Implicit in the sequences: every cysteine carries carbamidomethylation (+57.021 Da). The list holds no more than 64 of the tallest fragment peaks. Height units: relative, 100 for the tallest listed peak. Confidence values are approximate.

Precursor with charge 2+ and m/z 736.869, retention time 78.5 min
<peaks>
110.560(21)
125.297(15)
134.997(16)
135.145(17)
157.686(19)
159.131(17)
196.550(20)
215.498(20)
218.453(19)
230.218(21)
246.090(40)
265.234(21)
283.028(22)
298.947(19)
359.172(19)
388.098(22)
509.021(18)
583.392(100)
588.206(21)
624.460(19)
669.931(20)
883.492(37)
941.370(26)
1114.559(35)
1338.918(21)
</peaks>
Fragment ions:
| m/z | ion |
|---|---|
| 583.392 | y5 |
| 883.492 | y8 |
| 1114.559 | y10 |
| 246.090 | b3 |
| 359.172 | b4 |
Top candidate: GMGLACGQDPVLVR, high
PTMs: only the fixed ones
Intensity explained: 37%
Bond coverage: 4 of 13
Protein match: Dihydropyrimidine dehydrogenase [NADP(+)] (DPYD, A0A671UTQ1)

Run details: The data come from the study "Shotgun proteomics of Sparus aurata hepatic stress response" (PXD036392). The sample originates from Sparus aurata. Recorded for this sample: material: liver; trial: net handling; time: 45 days. Cleavage enzyme: trypsin. Spectra were acquired on Q Exactive.